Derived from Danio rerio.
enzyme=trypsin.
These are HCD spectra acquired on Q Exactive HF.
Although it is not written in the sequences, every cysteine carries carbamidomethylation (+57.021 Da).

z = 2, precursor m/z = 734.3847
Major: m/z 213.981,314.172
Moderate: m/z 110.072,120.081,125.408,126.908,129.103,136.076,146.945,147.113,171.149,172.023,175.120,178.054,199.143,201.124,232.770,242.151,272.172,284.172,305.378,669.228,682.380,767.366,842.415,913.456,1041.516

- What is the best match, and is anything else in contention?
  VVDIQACADIVHK
Estimated confidence: 99%

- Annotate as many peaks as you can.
  m/z 147.113: y1
m/z 284.172: y2
m/z 682.380: y6
m/z 842.415: y7
m/z 913.456: y8
m/z 1041.516: y9
m/z 199.143: b2
m/z 314.172: b3
m/z 129.103: y1-H2O
m/z 171.149: a2
m/z 110.072: Imm-H

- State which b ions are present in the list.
  b2 and b3.

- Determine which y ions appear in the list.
  y1, y2, y6, y7, y8 and y9.